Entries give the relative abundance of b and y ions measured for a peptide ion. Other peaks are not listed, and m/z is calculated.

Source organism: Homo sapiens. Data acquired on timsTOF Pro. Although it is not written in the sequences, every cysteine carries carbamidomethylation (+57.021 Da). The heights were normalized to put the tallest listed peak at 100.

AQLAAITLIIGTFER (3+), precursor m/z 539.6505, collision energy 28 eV
313.187 88 b3
451.230 74 y3
455.261 47 b5
552.278 51 y4
609.299 64 y5
669.393 48 b7
722.383 100 y6
782.477 30 b8
835.467 67 y7
948.551 39 y8
1162.683 42 y10

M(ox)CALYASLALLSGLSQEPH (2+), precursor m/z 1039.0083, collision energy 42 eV
253.130 55 y2
308.073 91 b2
379.110 100 b3
492.194 32 b4
655.258 40 b5
726.295 42 b6
767.368 65 y7
813.327 33 b7
854.400 17 y8
926.411 26 b8
967.484 6 y9
997.448 52 b9
1151.605 38 y11
1422.759 56 y14

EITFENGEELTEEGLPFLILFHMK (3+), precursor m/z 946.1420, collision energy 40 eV
243.134 67 b2
344.182 71 b3
415.212 40 y3
573.331 100 y9^2+
620.293 65 b5
734.336 44 b6
788.449 58 y6
837.950 49 y14^2+
1048.601 26 y8
1052.045 17 y18^2+
1109.067 60 y19^2+
1145.654 47 y9
1162.526 13 b10
1173.588 24 y20^2+
1297.646 15 y22^2+

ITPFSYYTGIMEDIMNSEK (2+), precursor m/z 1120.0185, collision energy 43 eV
459.260 56 b4
546.292 75 b5
608.271 75 y5
709.356 21 b6
836.382 42 y7
872.419 56 b7
965.424 23 y8
1030.488 49 b9
1096.465 18 y9
1143.572 100 b10
1209.549 32 y10
1274.613 72 b11
1367.618 11 y12

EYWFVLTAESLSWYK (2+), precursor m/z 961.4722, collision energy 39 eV
293.113 100 b2
479.193 48 b3
496.255 24 y3
583.287 71 y4
626.261 50 b4
696.372 60 y5
725.329 15 b5
838.413 16 b6
912.446 65 y7
939.461 76 b7
983.483 63 y8
1010.498 10 b8
1084.531 60 y9
1197.615 61 y10

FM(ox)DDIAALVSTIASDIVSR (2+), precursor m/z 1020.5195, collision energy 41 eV
262.151 48 y2
474.303 62 y4
525.165 42 b4
638.249 50 b5
676.362 58 y6
709.286 49 b6
747.400 75 y7
780.323 100 b7
860.484 61 y8
893.407 49 b8
961.531 31 y9
992.476 24 b9
1048.563 27 y10
1147.632 59 y11